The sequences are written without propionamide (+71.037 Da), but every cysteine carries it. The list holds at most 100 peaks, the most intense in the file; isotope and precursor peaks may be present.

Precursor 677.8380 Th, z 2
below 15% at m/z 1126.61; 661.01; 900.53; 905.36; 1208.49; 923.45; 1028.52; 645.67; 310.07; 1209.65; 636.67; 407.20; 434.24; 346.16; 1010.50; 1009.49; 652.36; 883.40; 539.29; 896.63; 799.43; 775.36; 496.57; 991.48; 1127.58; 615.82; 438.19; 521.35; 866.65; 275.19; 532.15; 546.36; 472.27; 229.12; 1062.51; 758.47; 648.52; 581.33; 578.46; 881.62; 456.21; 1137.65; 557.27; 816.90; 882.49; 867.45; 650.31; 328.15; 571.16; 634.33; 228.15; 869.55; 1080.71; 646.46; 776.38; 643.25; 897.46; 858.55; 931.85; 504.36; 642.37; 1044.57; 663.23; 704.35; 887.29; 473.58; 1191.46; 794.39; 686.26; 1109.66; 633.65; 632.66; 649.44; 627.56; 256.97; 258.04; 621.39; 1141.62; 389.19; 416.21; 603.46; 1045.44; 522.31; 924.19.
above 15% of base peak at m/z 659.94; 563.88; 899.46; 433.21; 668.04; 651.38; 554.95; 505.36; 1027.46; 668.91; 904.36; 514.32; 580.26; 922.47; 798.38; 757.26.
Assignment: EVVQTM(+15.99)AFSAQK
How sure: confident
Modifications: oxidation on M6
Elemental formula: C58H95N15O20S
Precursor error: +1.2 ppm
Backbone bonds with an ion: 10 of 11
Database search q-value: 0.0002
Order not fixed by the main ion series: E1-V2
Fragment matches: 229.12 [b2]; 275.19 [y2]; 346.16 [y3]; 416.21 [y4-NH3]; 433.21 [y4]; 434.24 [y4 M+1]; 438.19 [b4-H2O]; 456.21 [b4]; 505.36 [y9-H2O 2+]; 514.32 [y9 2+]; 539.29 [b5-H2O]; 554.95 [y10-H2O 2+]; 557.27 [b5]; 563.88 [y10 2+]; 580.26 [y5]; 581.33 [y5 M+1]; 634.33 [y6-NH3]; 651.38 [y6]; 652.36 [y6 M+1]; 686.26 [b6-H2O]; 704.35 [b6]; 757.26 [b7-H2O]; 775.36 [b7]; 776.38 [b7 M+1]; 798.38 [y7]; 799.43 [y7 M+1]; 899.46 [y8]; 900.53 [y8 M+1]; 904.36 [b8-H2O]; 922.47 [b8]; 923.45 [b8 M+1]; 991.48 [b9-H2O]; 1010.50 [y9-NH3]; 1027.46 [y9]; 1028.52 [y9 M+1]; 1062.51 [b10-H2O]; 1126.61 [y10]; 1127.58 [y10 M+1]; 1208.49 [b11]; 1209.65 [b11 M+1]

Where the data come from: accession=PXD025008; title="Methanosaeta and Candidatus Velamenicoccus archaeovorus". Sample conditions: run type: fraction series; organism: Methanosaeta and Candidatus Velamenicoccus archaeovorus (enrichment culture); material: cells; medium: methanogenic medium with limonene as carbon source; extract: 10 000 S pellet (10kS cells); fraction: gel slice 04. Enzyme used for proteolysis: trypsin. Spectra were recorded on LTQ Orbitrap Velos using CID fragmentation. MS2 resolution: low (0.5 m/z tolerance).